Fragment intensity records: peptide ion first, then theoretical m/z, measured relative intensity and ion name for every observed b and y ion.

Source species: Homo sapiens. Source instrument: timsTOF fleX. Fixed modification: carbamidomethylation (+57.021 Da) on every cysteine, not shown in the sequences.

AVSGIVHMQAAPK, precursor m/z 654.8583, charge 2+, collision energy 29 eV
645.34 32 y6
664.38 64 b7
782.40 10 y7
881.47 100 y8
923.48 29 b9
1051.57 49 y10
1065.55 32 b11
1138.60 38 y11

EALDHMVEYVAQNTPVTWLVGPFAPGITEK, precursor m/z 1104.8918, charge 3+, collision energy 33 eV
377.20 94 y3
644.36 75 y6
715.40 17 y7
758.41 77 y14^2+
856.47 63 y16^2+
959.52 77 y9
1016.54 77 y10
1113.10 63 y21^2+
1115.61 100 y11
1149.07 73 b20^2+
1177.58 32 b21^2+
1228.69 54 y12
1335.16 31 b24^2+
1468.74 63 b27^2+

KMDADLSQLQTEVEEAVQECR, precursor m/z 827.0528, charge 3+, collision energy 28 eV
335.15 58 y2
375.17 16 b3
464.19 78 y3
510.72 44 y8^2+
560.26 54 y9^2+
561.23 35 b5
565.78 48 b10^2+
592.25 49 y4
616.30 51 b11^2+
624.78 47 y10^2+
674.32 39 b6
675.30 29 y11^2+
691.32 33 y5
730.36 43 b13^2+
739.33 39 y12^2+
761.35 29 b7
762.36 51 y6
794.88 55 b14^2+
795.88 33 y13^2+
859.40 45 b15^2+
859.90 39 y14^2+
889.41 22 b8
891.40 46 y7
894.92 35 b16^2+
903.42 42 y15^2+
944.45 100 b17^2+
1002.49 17 b9
1008.48 62 b18^2+
1020.44 29 y8
1073.00 42 b19^2+
1119.51 31 y9
1130.55 17 b10
1153.02 37 b20^2+
1231.60 12 b11
1248.55 24 y10

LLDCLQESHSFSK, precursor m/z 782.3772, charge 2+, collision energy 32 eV
468.25 59 y4
605.30 100 y5
692.34 12 y6
949.44 67 y8
1062.52 16 y9